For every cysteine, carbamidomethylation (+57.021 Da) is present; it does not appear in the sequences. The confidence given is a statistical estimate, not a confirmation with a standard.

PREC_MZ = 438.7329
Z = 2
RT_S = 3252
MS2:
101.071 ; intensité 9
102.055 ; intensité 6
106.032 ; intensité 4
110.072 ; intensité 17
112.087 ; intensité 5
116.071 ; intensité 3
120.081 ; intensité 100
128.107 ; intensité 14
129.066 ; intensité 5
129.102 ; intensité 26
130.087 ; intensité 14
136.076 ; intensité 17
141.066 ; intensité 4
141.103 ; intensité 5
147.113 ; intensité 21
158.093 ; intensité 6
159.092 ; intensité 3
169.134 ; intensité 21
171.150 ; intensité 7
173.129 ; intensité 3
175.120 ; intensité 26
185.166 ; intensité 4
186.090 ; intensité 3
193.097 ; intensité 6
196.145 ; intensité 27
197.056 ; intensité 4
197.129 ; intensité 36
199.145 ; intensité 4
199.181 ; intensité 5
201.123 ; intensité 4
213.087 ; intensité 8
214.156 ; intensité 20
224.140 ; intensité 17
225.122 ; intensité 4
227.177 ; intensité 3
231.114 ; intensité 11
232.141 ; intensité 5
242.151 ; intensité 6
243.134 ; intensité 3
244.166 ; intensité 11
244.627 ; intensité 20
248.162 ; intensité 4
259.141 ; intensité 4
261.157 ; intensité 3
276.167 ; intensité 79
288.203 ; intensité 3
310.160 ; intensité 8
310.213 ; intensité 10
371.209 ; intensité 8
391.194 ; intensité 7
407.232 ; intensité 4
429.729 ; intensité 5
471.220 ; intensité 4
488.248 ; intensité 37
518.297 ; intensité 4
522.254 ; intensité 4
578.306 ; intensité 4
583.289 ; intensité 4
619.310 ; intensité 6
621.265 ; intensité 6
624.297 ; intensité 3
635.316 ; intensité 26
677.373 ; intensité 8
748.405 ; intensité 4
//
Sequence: QLFPDTR
ID confidence: near certain
Monoisotopic mass: 875.4501 Da | Share of listed intensity explained: 52% | Protein's organism: Bombyx mori | Residues the ladder does not order: none
Matched peaks: 120.08: Imm-F, 276.17: y2, 488.25: y4, 175.12: y1, 635.32: y5, 244.63: y4(2+), 214.16: a2, 224.14: b2-H2O, 101.07: a1, 213.09: PD internal, 371.21: b3-H2O, 391.19: y3, 158.09: y1-NH3, 242.15: b2, 429.73: parent-H2O(2+), 112.09: Imm-R-NH3, 259.14: y2-NH3, 748.41: y6, 225.12: b2-NH3, 471.22: y4-NH3, 583.29: b5-H2O

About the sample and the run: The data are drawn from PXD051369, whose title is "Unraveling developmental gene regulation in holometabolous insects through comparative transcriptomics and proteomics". The analysed material came from Bombyx mori. Conditions of this sample: material: whole animal; time: pupa, day 3 post-pupation; stage: pupa. enzyme=trypsin. Spectra from Orbitrap Exploris 480, fragmentation method HCD.